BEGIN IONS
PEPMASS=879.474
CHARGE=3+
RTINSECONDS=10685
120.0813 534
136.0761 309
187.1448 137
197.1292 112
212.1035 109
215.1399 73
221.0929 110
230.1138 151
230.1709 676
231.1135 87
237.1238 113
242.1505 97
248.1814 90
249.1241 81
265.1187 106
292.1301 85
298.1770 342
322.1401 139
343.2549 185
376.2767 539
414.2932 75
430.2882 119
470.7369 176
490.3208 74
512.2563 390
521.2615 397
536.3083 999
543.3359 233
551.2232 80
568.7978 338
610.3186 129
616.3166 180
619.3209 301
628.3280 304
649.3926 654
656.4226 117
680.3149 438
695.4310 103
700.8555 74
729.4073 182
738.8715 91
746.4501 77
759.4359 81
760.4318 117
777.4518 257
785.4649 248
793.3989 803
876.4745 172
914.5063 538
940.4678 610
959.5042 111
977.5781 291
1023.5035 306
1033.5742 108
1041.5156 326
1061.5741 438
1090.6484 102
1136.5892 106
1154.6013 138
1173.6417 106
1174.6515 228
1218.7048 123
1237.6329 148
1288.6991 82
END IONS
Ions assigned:
| m/z | ion |
|---|---|
| 120.0813 | F immonium |
| 136.0761 | Y immonium |
| 187.1448 | int TL-CO |
| 197.1292 | int TL-H2O |
| 212.1035 | int TQ-H2O |
| 215.1399 | int TL |
| 221.0929 | int YG |
| 230.1138 | int TQ |
| 230.1709 | whole tag |
| 231.1135 | int FT-H2O |
| 237.1238 | int TY-CO |
| 242.1505 | int QL |
| 249.1241 | int FT |
| 265.1187 | int TY |
| 292.1301 | int YGA |
| 322.1401 | int TYG |
| 376.2767 | y1 |
| 536.3083 | y2 |
| 616.3166 | b4-CH4SO |
| 649.3926 | y3 |
| 680.3149 | b4 |
| 759.4359 | y4-H2O |
| 760.4318 | y4-NH3 |
| 777.4518 | y4 |
| 793.3989 | b5 |
| 876.4745 | b6-CH4SO |
| 940.4678 | b6 |
| 1023.5035 | b7-H2O |
| 1041.5156 | b7 |
| 1090.6484 | y7 |
| 1136.5892 | b8-H2O |
| 1154.6013 | b8 |
| 1218.7048 | y9 |
| 1237.6329 | b9-H2O |
ID: [TMT6plex]-M[Oxidation]SSELFTLTYGALVTQLC[Carbamidomethyl]K[TMT6plex]
Match probability: 99%
Theoretical neutral mass: 2635.4007 Da
Explained intensity: 60%
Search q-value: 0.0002
Protein match: Trafficking protein particle complex subunit 3 (TRAPPC3, O43617)
Residues: 14-32
Neutral mass: 2635.400 Da
Order taken from the database: M1-E4, T9-Y10, G11-A12, L13-T15

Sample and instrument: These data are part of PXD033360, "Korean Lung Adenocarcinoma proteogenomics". Derived from Homo sapiens. Conditions of this sample: material: lung tissue; clinical group: never-smoker lung adenocarcinoma without EGFR or ALK alteration; extract: tryptic peptides, high-pH reversed-phase fraction, global proteome; fraction: 4. Digestion: trypsin. Acquired on Q Exactive with HCD.